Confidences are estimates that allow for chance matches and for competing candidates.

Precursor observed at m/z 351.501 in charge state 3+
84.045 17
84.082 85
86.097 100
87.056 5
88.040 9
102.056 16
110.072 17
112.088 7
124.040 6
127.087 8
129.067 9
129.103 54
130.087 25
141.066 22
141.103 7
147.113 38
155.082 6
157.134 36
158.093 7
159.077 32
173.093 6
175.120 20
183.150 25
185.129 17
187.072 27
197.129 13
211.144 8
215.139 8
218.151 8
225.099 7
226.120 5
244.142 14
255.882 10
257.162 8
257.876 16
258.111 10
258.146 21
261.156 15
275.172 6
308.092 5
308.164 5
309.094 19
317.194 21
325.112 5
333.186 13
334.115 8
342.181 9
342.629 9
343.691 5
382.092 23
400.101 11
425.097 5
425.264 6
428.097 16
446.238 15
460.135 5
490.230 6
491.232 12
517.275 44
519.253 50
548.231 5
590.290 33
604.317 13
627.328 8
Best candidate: SNSHSDHIR
Match probability: 0.55
Alternative assignments: TAYGPNGMNK, 0.10
Measured neutral mass: 1051.481 Da
Assigned peaks for the leading candidate: imm L/I (86.097); imm N (87.056); imm D (88.040); imm H (110.072); imm R-NH3 (112.088); y1-NH3 (158.093); y1 (175.120); y3 (425.264); y5 (627.328)

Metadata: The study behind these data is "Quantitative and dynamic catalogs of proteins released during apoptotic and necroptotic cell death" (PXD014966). The analysed material came from Homo sapiens. Conditions of this sample: time: 3 h; method: label-free. The protease here was trypsin. The fragmentation method was HCD.